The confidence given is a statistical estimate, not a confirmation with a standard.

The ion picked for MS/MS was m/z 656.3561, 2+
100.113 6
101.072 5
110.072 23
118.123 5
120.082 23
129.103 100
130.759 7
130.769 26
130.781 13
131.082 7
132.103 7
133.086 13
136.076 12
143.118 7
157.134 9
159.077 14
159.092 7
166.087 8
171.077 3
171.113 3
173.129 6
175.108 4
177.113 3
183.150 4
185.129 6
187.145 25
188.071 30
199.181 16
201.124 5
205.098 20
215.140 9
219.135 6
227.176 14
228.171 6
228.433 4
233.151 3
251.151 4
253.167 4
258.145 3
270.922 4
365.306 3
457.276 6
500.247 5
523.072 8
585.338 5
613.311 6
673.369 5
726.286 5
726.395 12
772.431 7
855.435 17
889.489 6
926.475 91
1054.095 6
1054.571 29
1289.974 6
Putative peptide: SAVKAELRQYF
Confidence: 99%
PTMs: none | Formula: C60H94N16O17 | Monoisotopic mass: 1310.6983 Da | Bond coverage: 7 of 10 | Protein: Serine/threonine-protein phosphatase 2A 65 kDa regulatory subunit A alpha isoform (PPP2R1A, P30153) | Position in protein: 160-170 | Protein's organism: Homo sapiens | Measured neutral mass: 1310.698 Da
Labelled peaks: y7 (926.475); y8 (1054.571); imm F (120.082); y6 (855.435); b2 (159.077); y5 (726.395); imm Y (136.076); y1 (166.087); a2 (131.082); y4 (613.311); b5 (457.276); imm Q (101.072); b3 (258.145)

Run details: The sample is from Homo sapiens. The sample: material: leukemic blasts; clinical group: acute myeloid leukemia; extract: MHC class I peptides. Prep note: protease digestion skipped. Measurements were performed with Q Exactive HF as the instrument.